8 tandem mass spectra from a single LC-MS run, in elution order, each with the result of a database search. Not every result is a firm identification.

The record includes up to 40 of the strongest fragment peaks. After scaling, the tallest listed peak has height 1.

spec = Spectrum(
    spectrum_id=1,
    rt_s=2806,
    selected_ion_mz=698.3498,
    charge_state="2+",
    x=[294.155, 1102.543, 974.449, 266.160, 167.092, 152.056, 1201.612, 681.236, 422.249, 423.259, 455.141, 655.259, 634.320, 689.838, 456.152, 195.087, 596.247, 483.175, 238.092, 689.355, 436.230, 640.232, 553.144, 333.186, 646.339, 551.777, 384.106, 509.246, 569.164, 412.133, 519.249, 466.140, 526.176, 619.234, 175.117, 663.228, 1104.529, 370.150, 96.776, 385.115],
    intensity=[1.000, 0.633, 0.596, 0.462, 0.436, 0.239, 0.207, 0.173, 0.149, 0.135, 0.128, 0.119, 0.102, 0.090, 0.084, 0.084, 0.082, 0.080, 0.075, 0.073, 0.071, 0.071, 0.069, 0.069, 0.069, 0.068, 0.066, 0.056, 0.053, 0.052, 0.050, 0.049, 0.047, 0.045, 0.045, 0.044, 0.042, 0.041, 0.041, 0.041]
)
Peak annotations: 167.092: a1; 175.117: y1; 266.160: a2; 294.155: b2; 333.186: y3; 422.249: b3; 519.249: y5; 551.777: y10++; 689.838: precursor-NH3++; 974.449: y9; 1102.543: y10; 1201.612: y11
Best match: H[+57.0215]VKPTQEGETGR (65%); [+57.0215]-HVKPTQEGETGR (25%)
Too few site-determining ions to place the modification firmly.

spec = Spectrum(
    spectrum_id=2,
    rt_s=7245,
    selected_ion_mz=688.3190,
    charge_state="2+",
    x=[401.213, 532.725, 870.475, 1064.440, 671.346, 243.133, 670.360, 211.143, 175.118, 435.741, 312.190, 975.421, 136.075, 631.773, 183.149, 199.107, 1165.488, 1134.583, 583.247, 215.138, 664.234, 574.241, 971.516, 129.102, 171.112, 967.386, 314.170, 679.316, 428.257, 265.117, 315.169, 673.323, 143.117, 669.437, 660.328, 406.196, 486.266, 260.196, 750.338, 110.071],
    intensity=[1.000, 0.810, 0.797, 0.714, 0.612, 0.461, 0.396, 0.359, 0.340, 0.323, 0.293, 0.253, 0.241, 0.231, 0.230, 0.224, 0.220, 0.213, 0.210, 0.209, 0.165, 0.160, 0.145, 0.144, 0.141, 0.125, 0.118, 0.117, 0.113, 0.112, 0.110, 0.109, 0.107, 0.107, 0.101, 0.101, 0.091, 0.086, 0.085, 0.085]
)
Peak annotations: -
Best match: no confident match

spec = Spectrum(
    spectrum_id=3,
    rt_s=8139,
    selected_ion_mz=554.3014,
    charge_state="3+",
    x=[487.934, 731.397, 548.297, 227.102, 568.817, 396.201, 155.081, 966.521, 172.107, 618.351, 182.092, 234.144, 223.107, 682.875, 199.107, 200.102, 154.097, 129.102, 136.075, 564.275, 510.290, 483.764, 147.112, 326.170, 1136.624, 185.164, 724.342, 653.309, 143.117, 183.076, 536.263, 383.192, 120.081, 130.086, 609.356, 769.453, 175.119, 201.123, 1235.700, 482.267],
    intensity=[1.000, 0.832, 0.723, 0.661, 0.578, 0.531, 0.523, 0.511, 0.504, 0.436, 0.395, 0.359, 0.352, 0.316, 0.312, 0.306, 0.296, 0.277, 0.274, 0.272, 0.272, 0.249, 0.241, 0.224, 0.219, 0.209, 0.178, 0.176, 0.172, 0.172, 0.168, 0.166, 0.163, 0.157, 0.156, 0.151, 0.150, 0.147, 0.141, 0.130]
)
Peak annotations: 129.102: y1-H2O; 130.086: y1-NH3; 136.075: Y immonium; 147.112: y1; 172.107: a2; 182.092: b2-H2O; 183.076: b2-NH3; 199.107: y3++; 200.102: b2; 227.102: internal PE; 234.144: y2; 326.170: internal PEV; 383.192: internal PEVG; 483.764: y8++; 487.934: y13+++; 510.290: y4; 548.297: precursor-H2O+++; 564.275: b6-H2O; 568.817: y10++; 609.356: y5; 618.351: y11++; 682.875: y12++; 731.397: y13++; 966.521: y8; 1136.624: y10; 1235.700: y11
Best match: QAPEVGIGDK[+57.0215]VLYSK (60%); QAPEVGIGD[+57.0215]KVLYSK (15%)
Too few site-determining ions to place the modification firmly.

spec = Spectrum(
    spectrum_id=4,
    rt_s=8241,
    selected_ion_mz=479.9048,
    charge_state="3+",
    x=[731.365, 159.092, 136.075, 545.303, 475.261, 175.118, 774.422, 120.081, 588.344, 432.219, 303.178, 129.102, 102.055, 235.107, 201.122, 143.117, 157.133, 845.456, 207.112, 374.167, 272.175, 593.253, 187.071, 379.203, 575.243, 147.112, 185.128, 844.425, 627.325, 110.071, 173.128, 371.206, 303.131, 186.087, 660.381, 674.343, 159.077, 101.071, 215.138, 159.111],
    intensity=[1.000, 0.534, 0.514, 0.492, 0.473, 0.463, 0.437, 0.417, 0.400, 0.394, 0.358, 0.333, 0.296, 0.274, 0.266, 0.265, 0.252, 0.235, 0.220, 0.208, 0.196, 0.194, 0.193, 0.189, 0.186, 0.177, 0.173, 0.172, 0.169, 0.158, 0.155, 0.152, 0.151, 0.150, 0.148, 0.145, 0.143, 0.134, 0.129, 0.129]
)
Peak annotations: 101.071: Q immonium; 102.055: E immonium; 136.075: Y immonium; 175.118: y1; 207.112: a2; 235.107: b2; 303.178: y2; 432.219: y3; 545.303: y4; 575.243: b5-H2O; 593.253: b5; 674.343: y5; 731.365: y6
Best match: YAEQTLGELEQR as its M+1 isotope (99%)

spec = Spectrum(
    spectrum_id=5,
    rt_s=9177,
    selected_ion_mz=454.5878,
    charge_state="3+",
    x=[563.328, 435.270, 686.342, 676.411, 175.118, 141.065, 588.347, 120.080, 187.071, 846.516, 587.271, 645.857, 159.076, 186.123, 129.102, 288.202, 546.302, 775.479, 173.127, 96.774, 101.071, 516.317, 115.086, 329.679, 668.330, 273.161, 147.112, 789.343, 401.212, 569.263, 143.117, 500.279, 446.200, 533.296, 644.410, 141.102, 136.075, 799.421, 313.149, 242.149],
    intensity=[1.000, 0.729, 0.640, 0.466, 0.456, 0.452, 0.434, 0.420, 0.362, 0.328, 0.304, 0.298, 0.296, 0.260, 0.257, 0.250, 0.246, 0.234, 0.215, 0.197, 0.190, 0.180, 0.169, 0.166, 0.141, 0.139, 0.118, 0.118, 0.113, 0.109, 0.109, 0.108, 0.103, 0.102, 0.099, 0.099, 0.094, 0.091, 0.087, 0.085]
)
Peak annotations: 101.071: Q immonium; 120.080: F immonium; 159.076: a2; 175.118: y1; 187.071: b2; 242.149: internal IQ; 288.202: y2; 401.212: internal GSK[+57.0215]A; 435.270: y3; 516.317: y8++; 546.302: y4-NH3; 563.328: y4; 569.263: b6-H2O; 587.271: b6; 588.347: y10++; 645.857: y11++; 668.330: b7-H2O; 676.411: y5; 686.342: b7; 775.479: y6; 799.421: b8; 846.516: y7
Best match: ADGSK[+57.0215]AVIQFLR (90%)

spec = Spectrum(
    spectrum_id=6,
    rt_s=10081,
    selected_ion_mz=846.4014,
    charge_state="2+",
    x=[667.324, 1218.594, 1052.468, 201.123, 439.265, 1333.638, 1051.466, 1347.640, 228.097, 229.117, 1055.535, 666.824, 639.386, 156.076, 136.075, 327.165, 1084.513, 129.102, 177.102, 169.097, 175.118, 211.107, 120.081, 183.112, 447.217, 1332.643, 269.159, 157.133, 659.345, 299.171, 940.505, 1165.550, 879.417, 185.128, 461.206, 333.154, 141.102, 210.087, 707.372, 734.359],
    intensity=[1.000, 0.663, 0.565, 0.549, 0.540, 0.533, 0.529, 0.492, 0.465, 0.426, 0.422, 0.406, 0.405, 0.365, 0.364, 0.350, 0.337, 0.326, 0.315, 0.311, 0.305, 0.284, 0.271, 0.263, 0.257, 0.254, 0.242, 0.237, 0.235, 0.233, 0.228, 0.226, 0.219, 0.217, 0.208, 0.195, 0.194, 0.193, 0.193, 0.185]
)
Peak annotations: 136.075: Y immonium; 156.076: y1; 228.097: b3-H2O; 269.159: y2; 327.165: b4-H2O; 439.265: y4; 639.386: y6; 940.505: y9; 1055.535: y10; 1218.594: y11; 1347.640: y12
Best match: ASSVEYDDSVTVGILH (90%)

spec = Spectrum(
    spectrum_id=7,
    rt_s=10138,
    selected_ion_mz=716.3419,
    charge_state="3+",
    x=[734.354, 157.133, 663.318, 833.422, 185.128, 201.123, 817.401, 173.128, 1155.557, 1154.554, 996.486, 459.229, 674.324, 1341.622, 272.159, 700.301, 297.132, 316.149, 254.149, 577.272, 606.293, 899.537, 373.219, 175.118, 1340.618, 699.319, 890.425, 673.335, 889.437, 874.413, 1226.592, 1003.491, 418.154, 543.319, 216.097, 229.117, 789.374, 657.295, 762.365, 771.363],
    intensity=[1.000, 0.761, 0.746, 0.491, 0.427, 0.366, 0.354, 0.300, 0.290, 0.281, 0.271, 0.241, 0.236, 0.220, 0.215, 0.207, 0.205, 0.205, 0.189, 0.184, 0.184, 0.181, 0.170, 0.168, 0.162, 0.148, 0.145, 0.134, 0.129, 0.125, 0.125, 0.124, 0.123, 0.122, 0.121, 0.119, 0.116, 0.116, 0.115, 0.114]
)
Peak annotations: 175.118: y1; 216.097: b2; 673.335: y12-NH3++; 771.363: b14++; 817.401: y7
Best match: NTTWSHGDVALFPDTVTER as its M+1 isotope (40%)

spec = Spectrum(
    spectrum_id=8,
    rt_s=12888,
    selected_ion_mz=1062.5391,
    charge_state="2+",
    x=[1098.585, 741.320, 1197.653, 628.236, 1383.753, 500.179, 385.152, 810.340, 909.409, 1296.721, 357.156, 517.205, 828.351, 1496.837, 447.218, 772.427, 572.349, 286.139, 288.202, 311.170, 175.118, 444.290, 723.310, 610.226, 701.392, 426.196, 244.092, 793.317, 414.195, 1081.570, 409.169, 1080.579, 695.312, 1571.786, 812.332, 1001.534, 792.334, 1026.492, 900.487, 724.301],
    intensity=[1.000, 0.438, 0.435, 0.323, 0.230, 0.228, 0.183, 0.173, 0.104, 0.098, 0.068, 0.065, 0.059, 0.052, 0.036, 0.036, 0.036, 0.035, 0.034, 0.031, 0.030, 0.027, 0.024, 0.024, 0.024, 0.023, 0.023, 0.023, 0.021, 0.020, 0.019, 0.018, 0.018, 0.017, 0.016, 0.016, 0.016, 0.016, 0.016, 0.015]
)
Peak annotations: 175.118: y1; 244.092: internal DQ; 286.139: internal GLD; 288.202: y2; 357.156: a4; 385.152: b4; 414.195: internal GLDQ; 444.290: y4; 500.179: b5; 572.349: y5; 610.226: b6-H2O; 628.236: b6; 701.392: y6; 723.310: b7-H2O; 724.301: b7-NH3; 741.320: b7; 772.427: y7; 810.340: b8-H2O; 828.351: b8; 900.487: y8; 909.409: b9-H2O; 1001.534: y9; 1026.492: b10; 1080.579: y10-H2O; 1098.585: y10; 1197.653: y11; 1296.721: y12; 1383.753: y13; 1496.837: y14
Best match: C[+39.9949]AGLDQLSVVPTQAEQGVLR (70%)

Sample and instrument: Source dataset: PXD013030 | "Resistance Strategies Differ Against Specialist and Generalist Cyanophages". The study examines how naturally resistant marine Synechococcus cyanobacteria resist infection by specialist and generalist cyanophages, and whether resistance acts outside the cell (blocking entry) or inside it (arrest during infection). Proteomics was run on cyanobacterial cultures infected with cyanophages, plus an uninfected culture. The sample: organism: Synechococcus; treatment: cyanophage infection. Protein digestion was performed with trypsin. Note that the data were acquired on Q Exactive with HCD fragmentation.